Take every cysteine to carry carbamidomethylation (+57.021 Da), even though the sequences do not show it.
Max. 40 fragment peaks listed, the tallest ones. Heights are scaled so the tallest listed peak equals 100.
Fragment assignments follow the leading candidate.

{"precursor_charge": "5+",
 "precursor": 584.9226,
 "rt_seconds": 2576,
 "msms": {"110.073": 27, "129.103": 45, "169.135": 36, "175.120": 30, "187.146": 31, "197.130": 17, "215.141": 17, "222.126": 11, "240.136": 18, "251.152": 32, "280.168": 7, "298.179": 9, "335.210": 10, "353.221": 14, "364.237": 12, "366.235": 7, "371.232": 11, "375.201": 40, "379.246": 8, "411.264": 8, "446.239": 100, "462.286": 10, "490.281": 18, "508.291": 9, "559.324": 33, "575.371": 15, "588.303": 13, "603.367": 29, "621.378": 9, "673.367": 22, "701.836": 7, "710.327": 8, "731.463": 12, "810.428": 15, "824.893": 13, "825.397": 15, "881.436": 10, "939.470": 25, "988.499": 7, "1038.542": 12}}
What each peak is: 110.073 = immonium H, 169.135 = PV-CO internal, 175.120 = y1, 187.146 = TL-CO internal, 197.130 = PV internal, 215.141 = TL internal, 240.136 = b2-H2O, 251.152 = IH internal, 280.168 = y5++, 298.179 = PVT internal, 353.221 = b3-H2O, 364.237 = IHL internal, 366.235 = b6-H2O++, 371.232 = b3, 375.201 = y3, 379.246 = KIH internal, 411.264 = PVTL internal, 446.239 = y4, 490.281 = b4-H2O, 508.291 = b4, 559.324 = y5, 588.303 = y10++, 603.367 = b5-H2O, 621.378 = b5, 673.367 = y6, 731.463 = b6-H2O, 810.428 = y7, 824.893 = y14++, 825.397 = y14++ iso1, 881.436 = y15++, 939.470 = y8, 988.499 = y17++, 1038.542 = y9
Putative IDs:
1. EKIHLKPVTLLTEQDHVEHNLAAER | secure
Formula: C128H210N38O40
Theoretical neutral mass: 2919.5567 Da
Bonds covered: 15 of 24
Source protein: Acetyl-coenzyme A thioesterase (ACOT12, Q8WYK0)
Species: Homo sapiens
Neutral mass: 2919.577 Da

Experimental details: This one is from Homo sapiens. Peptides were generated by digestion with trypsin. Precursor fragmentation: HCD.